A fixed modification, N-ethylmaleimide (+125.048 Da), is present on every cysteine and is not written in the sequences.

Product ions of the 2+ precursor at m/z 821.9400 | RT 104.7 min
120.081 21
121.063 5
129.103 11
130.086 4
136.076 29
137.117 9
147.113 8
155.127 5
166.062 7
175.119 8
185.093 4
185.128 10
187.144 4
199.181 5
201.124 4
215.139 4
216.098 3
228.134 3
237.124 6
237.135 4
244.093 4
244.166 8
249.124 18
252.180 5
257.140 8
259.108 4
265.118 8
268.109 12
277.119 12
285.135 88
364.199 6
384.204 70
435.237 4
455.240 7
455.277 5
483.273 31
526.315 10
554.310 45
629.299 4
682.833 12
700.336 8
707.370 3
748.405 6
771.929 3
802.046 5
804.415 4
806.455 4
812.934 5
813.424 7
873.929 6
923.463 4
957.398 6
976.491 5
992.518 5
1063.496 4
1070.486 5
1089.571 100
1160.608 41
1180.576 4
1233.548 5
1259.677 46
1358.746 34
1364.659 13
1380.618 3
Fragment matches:
175.119,y(1)
806.455,y(7)
992.518,y(9)
1089.571,y(10)
1160.608,y(11)
1259.677,y(12)
1358.746,y(13)
748.405,y(14)²⁺
285.135,b(2)
384.204,b(3)
483.273,b(4)
554.310,b(5)
257.140,a(2)
455.277,a(4)
526.315,a(5)
812.934,precursor-H2O²⁺
813.424,precursor-NH3²⁺
237.135,HV internal
120.081,imm. F
Sequences that fit:
1. FHVVAPGEAATQFLR: 0.99
Modified residues: none | Mass error: +1.7 ppm | Cleavages seen: 8 of 14 | Observed mass: 1641.865 Da

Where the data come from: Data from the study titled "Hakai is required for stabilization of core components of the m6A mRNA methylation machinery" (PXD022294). Source species: Drosophila melanogaster. S2R+ cells depleted by dsRNA over 6 days, MG132 for 6 h before RIPA lysis; SILAC heavy/light lysates mixed 1:1, in-gel trypsin digestion, C18 StageTips; LC-MS/MS on Q Exactive Plus, MaxQuant quantification. Sample details: strain: S2R+; material: cells; silac mix: Hakai knockdown (heavy) vs lacZ control knockdown (light), forward. The enzyme used for digestion was trypsin. Acquired on Q Exactive Plus with HCD.